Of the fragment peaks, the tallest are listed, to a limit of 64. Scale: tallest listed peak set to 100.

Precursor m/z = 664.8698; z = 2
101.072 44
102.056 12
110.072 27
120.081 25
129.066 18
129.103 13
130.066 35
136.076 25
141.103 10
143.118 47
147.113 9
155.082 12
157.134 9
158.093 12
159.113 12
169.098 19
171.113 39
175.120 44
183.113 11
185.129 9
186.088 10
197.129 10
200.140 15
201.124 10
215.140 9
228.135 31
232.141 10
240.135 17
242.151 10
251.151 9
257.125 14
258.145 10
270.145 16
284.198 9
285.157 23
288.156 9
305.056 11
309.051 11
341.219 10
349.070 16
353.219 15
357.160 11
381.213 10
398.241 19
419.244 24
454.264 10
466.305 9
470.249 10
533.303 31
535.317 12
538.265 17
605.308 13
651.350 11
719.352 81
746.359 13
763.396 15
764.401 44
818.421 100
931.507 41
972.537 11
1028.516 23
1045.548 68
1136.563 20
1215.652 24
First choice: IGINLVNADLMR
Confidence in the match: secure, 99%
PTMs: none
Formula: C57H101N17O17S
Error: -2.4 ppm
Matched intensity: 49%
Cleavages seen: 9 of 11
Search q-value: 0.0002
Organism: Streptomyces rimosus
Measured neutral mass: 1327.725 Da
Residues the ladder does not order: A8-D9, L10-M11
Labelled peaks: 818.421 = y7, 719.352 = y6, 1045.548 = y9, 143.118 = a2, 175.120 = y1, 931.507 = y8, 171.113 = b2, 228.135 = int IN, 1215.652 = y11, 419.244 = y3, 285.157 = int GIN, 1028.516 = y9-NH3, 398.241 = b4, 200.140 = int IN-CO, 605.308 = y5, 158.093 = y1-NH3, 341.219 = int INL, 381.213 = b4-NH3, 186.088 = int NA, 284.198 = b3

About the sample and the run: The sample was prepared from Streptomyces rimosus subsp. rimosus. Sample conditions: material: cells. The digestion used trypsin. Spectra were acquired on Q Exactive HF. Fragment m/z values are singly charged equivalents where a charge could be assigned, and as recorded otherwise.